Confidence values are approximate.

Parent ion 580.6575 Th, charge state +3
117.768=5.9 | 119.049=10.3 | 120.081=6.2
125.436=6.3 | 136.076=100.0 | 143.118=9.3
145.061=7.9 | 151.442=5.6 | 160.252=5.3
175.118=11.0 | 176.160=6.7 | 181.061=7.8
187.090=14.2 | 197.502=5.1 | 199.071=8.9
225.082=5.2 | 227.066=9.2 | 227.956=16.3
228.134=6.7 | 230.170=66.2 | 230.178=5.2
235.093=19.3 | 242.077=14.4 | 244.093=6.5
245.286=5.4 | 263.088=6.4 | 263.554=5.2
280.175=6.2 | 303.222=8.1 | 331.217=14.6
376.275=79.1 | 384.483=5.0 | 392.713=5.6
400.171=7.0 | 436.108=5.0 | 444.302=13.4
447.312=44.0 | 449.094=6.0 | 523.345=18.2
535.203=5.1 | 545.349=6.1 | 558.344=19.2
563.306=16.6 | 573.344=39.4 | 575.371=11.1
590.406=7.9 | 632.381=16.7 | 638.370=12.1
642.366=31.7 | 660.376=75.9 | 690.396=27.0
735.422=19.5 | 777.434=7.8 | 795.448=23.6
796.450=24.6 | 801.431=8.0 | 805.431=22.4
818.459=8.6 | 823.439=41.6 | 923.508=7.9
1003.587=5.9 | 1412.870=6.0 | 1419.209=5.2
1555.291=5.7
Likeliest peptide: (tmt)-TLESYVQDQAK(tmt) (prob. 99%)
Modifications: a TMT 6/10/11-plex tag on the N-terminus and a TMT 6/10/11-plex tag on K11
Calculated monoisotopic mass: 1738.9507 Da
Explained intensity: 64%
Observed mass: 1738.951 Da
Peak assignments:
* 376.28 = y1
* 447.31 = y2
* 575.37 = y3
* 690.40 = y4
* 818.46 = y5
* 331.22 = b1
* 444.30 = b2
* 573.34 = b3
* 660.38 = b4
* 823.44 = b5
* 558.34 = y3-NH3
* 801.43 = y5-NH3
* 642.37 = b4-H2O
* 805.43 = b5-H2O
* 303.22 = a1
* 545.35 = a3
* 632.38 = a4
* 795.45 = a5
* 228.13 = int VQ
* 244.09 = int QD
* 136.08 = imm(Y)
* 230.17 = tag ion

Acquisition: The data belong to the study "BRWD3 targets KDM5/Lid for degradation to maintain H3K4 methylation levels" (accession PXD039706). The specimen is from Drosophila melanogaster. Conditions of this sample: material: embryos; time: 18-24 h after egg laying; extract: anti-HA immunoprecipitation; mixed conditions: BRWD3-HA IP and Oregon-R control IP, 3 replicates each. Enzyme: trypsin. The measurements used Orbitrap Fusion as the mass spectrometer and HCD for fragmentation.